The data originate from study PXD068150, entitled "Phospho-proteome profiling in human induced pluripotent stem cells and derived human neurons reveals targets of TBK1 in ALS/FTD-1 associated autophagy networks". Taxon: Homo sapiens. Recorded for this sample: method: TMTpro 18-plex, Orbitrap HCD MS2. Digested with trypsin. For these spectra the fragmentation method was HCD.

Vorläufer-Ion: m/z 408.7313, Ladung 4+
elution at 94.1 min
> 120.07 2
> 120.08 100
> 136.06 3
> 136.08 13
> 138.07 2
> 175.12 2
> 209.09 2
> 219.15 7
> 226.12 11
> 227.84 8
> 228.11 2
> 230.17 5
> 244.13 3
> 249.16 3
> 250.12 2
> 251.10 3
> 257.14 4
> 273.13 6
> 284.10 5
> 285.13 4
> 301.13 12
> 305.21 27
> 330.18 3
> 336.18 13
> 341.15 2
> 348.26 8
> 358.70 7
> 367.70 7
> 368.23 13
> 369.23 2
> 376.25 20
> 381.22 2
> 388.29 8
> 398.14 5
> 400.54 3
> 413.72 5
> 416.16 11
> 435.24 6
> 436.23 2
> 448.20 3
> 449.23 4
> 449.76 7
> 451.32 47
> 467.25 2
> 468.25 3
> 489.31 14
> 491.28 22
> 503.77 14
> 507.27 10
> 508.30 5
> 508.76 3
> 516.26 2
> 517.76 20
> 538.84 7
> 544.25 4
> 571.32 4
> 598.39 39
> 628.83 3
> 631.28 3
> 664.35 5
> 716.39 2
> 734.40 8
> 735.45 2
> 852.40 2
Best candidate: ADK[+304.2071]DYHFK[+304.2071]
How sure: high
PTMs: a TMTpro tag on K3 and a TMTpro tag on K8; Cleavages seen: 5 of 7; Measured neutral mass: 1630.896 Da; Residues whose order the peaks leave open: A1-K3
Assignments: 451.32 y1; 598.39 y2; 735.45 y3; 368.23 y3^2; 449.76 y4^2; 507.27 y5^2; 734.40 b4; 367.70 b4^2; 449.23 b5^2; 517.76 b6^2; 716.39 b4-18; 358.70 b4-18^2; 508.76 b6-18^2; 257.14 internal HF-28; 273.13 internal YH-28; 285.13 internal HF; 301.13 internal YH; 416.16 internal DYH; 448.20 internal YHF; 120.08 immonium F; 136.08 immonium Y; 305.21 tag ion